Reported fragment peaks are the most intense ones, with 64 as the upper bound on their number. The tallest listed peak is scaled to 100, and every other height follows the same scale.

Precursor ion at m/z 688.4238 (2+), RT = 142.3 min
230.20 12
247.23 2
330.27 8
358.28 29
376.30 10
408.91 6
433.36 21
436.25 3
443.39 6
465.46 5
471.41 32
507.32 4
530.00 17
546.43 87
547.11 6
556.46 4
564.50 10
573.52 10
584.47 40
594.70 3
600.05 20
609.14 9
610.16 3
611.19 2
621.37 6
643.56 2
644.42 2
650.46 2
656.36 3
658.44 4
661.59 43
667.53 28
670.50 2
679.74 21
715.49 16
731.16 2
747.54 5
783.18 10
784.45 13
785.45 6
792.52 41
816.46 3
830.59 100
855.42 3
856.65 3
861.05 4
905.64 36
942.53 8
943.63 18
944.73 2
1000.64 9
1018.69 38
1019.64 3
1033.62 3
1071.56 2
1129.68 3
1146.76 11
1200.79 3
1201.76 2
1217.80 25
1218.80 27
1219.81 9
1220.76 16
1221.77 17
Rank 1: [TMT6plex]-QLLMDLGK[TMT6plex]
Conf.: 99%
Modifications: a TMT 6/10/11-plex tag on the N-terminus and a TMT 6/10/11-plex tag on K8
Molecular formula: C56[13C]8H112N12[15N]2O16S
Calculated monoisotopic mass: 1374.8311 Da
Precursor error: +1.4 ppm
Matched intensity: 63%
Cleavages seen: 7 of 7
Protein: PHD finger protein 20 (PHF20, Q9BVI0)
Location: 995-1002
Peak labels: a1+ 330.27, b1+ 358.28, y1+ 376.30, y2+ 433.36, a2+ 443.39, b2+ 471.41, y3+ 546.43, a3+ 556.46, b3+ 584.47, y4-H2O+ 643.56, y4-NH3+ 644.42, y4+ 661.59, precursor-H2O++ 679.74, b4+ 715.49, y5+ 792.52, b5+ 830.59, y6+ 905.64, b6+ 943.63, b6+ 13C 944.73, b7+ 1000.64, y7+ 1018.69, y7+ 13C 1019.64

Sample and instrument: The sample is from Homo sapiens. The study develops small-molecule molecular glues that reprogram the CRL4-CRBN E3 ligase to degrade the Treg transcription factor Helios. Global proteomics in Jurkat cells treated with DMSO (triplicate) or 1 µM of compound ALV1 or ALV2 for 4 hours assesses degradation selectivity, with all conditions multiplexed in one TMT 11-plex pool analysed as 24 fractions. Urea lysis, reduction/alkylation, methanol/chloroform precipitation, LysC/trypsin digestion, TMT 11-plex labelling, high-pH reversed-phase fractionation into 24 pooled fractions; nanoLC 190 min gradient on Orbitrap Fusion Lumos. Conditions of this sample: run type: fraction series; strain: Jurkat; material: cells; health: T-cell acute lymphoblastic leukemia cell line; time: 4 hours; tmt channels: vehicle (DMSO) x3, ALV1 1 µM, ALV2 1 µM; fraction: 22. Cleaved with trypsin. Fragment spectra were generated by CID and measured on Orbitrap Fusion Lumos. Low-resolution MS/MS; allow 0.5 m/z on fragment masses.